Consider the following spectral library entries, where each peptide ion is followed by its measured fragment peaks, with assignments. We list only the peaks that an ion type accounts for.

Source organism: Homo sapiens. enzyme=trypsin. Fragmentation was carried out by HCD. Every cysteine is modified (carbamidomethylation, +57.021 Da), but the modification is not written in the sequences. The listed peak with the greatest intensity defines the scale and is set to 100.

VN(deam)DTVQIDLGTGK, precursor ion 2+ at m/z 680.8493
129.102(20) (y1-H2O)
130.085(16) (y1-NH3)
147.112(51) (y1)
173.128(16) (internal-TV-CO)
183.112(13) (internal-TV-H2O)
187.107(18) (a2)
189.086(15) (internal-DT-CO)
201.122(39) (internal-TV)
204.134(18) (y2)
215.102(17) (b2)
217.081(13) (internal-DT)
305.180(15) (y3)
330.131(16) (b3)
362.200(34) (y4)
413.166(62) (b4-H2O)
431.174(38) (b4)
475.284(37) (y5)
512.236(13) (b5-H2O)
590.310(43) (y6)
703.395(43) (y7)
814.427(45) (y8-NH3)
831.455(100) (y8)
930.512(38) (y9)
1261.625(20) (y12)
Chance of being right: 0.99

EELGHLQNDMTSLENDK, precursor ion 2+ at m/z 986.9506
147.113(11) (y1)
195.088(12) (internal-GH)
262.139(26) (y2)
344.180(12) (a3)
359.156(11) (y3-NH3)
376.182(55) (y3)
487.214(10) (y4-H2O)
505.224(33) (y4)
538.261(26) (a5)
566.253(46) (b5)
618.308(14) (y5)
651.345(12) (a6)
679.339(28) (b6)
705.333(20) (y6)
772.858(10) (y13++)
806.381(11) (y7)
807.398(13) (b7)
857.906(30) (y15++)
937.424(9) (y8)
977.942(64) (p-H2O++)
978.441(100) (p-NH3++)
1018.457(9) (b9-H2O)
1166.499(24) (y10)
1167.504(33) (b10)
1277.521(14) (y11-NH3)
1294.564(27) (y11)
1407.642(37) (y12)
1597.710(12) (b14)
Chance of being right: 0.99

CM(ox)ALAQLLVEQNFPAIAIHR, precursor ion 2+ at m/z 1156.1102
175.119(36) (y1)
308.072(37) (b2)
312.177(33) (y2)
315.112(14) (b3-CH4SO)
379.111(73) (b3)
425.260(29) (y3)
464.202(13) (a4)
492.195(37) (b4)
496.299(69) (y4)
499.234(12) (b5-CH4SO)
563.235(14) (b5)
691.284(25) (b6)
777.473(89) (y7)
804.377(27) (b7)
917.455(28) (b8)
924.533(34) (y8)
952.533(10) (b9-CH4SO)
1016.528(13) (b9)
1038.586(37) (y9)
1124.102(29) (p-CH4SO++)
1124.613(62) (p-CH4SO++ isotope)
1166.649(58) (y10)
1295.675(100) (y11)
1394.756(92) (y12)
1507.839(78) (y13)
1620.926(46) (y14)
1748.971(31) (y15)
1820.039(42) (y16)
Chance of being right: 0.99